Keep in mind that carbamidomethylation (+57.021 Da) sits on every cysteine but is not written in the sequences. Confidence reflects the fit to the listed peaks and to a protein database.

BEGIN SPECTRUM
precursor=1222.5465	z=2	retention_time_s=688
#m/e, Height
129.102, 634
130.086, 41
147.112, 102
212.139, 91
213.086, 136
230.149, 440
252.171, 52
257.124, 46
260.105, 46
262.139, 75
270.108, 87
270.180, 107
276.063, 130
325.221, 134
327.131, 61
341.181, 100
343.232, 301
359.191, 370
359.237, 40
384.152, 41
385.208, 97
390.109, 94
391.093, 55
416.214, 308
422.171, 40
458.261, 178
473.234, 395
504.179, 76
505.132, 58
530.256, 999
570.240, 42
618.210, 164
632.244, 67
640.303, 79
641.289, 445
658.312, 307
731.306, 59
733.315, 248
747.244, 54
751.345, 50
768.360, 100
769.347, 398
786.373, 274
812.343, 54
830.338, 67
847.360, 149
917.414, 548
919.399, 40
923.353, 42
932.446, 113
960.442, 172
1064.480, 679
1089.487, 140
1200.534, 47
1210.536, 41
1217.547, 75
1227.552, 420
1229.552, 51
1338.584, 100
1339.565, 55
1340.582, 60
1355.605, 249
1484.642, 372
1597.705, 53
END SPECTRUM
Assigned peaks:
y1-H2O	129.102
y1-NH3	130.086
y1	147.112
b2-H2O	212.139
int. PD	213.086
b2	230.149
int. QQ	257.124
int. MQ	260.105
y2	262.139
int. GPD	270.108
int. DC	276.063
b3-H2O	325.221
int. GGPD	327.131
y3-H2O	341.181
b3	343.232
y3	359.191
int. CDN	390.109
int. DCD	391.093
y4	416.214
b4	458.261
y5	473.234
int. DCDN	505.132
y6	530.256
int. QYFM	570.240
y7-H2O	640.303
y7-NH3	641.289
y7	658.312
b6	733.315
y8-H2O	768.360
y8-NH3	769.347
y8	786.373
b7-NH3	830.338
b7	847.360
y9	917.414
a8	932.446
b8	960.442
y10	1064.480
b9	1089.487
b10	1217.547
y11	1227.552
y12-NH3	1338.584
y12	1355.605
y13	1484.642
Likeliest peptide: TKIDCDNLEQYFMQQGGGPDK (prob. 99%)
Elemental formula: C103H158N28O37S2 | Bonds covered: 18 of 20 | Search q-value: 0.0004 | Neutral mass: 2443.078 Da | Order not fixed by the main ion series: T1-K2, C5-D6

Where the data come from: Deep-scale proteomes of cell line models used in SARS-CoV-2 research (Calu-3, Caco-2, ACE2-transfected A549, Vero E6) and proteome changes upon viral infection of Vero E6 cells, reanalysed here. Protein cleavage by trypsin. Source instrument: Orbitrap Fusion Lumos.